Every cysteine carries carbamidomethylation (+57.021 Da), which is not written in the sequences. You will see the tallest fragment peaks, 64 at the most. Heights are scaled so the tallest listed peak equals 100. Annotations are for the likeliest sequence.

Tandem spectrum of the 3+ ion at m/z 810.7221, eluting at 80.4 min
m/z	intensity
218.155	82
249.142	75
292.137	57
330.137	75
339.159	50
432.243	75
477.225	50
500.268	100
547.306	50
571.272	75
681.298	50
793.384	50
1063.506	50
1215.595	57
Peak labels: y2 218.155 | y4 432.243 | y7 793.384 | b10 1215.595 | b4-H2O 500.268
Best hit: EFLQNLVNEQYQMFVDDVAK 0.60

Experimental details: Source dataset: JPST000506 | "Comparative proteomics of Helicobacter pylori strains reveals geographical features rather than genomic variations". Sample details: organism: Helicobacter pylori. The digesting enzyme was trypsin.